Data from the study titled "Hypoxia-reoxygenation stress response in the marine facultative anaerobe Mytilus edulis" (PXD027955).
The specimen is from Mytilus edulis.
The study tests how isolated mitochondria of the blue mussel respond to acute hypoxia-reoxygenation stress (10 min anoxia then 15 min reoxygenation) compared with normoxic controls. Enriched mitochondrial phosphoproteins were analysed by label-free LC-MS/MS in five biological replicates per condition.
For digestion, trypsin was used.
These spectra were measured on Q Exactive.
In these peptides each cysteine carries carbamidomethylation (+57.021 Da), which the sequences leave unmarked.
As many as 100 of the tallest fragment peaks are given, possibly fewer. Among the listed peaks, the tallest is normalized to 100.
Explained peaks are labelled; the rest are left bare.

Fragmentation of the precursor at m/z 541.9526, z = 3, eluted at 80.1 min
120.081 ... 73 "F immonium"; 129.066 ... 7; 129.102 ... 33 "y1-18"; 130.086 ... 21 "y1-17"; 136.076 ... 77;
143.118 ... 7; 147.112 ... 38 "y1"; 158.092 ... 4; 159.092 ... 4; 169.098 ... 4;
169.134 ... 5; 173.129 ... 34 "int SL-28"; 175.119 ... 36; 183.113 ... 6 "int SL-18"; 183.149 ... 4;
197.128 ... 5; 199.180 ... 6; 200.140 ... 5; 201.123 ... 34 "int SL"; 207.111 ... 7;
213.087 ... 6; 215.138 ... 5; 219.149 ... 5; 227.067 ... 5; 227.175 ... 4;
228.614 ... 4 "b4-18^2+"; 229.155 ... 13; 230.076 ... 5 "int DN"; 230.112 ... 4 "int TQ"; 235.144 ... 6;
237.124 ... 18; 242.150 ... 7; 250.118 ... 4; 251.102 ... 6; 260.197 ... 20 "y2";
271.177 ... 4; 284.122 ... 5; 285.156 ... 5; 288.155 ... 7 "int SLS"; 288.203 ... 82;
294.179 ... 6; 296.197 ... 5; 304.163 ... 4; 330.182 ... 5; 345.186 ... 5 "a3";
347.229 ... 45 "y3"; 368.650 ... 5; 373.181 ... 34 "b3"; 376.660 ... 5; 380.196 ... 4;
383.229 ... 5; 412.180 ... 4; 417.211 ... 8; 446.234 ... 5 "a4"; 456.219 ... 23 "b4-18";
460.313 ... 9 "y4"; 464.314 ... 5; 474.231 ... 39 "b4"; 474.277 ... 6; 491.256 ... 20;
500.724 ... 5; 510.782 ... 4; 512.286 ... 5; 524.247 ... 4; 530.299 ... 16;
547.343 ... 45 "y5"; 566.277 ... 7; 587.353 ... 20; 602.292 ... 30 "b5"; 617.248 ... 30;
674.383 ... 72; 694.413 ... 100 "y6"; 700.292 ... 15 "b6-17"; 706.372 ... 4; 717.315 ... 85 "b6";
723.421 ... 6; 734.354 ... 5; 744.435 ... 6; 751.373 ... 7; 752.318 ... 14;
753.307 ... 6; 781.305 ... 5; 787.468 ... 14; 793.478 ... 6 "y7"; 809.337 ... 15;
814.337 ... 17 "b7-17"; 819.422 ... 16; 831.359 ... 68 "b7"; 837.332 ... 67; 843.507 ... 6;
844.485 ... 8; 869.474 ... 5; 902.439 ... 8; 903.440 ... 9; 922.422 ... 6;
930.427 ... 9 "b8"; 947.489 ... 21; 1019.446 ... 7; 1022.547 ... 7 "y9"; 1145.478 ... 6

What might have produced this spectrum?
RSETQDNVFSLSLK [0.90]

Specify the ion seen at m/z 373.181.
The signal at m/z 373.181 is annotated b3: the first 3 residues (RSE), charge 1+.

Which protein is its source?
SH2 domain-containing protein (MEDL_60493, A0A8S3USY5), residues 528 to 541.

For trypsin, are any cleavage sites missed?
1 in total, after R1.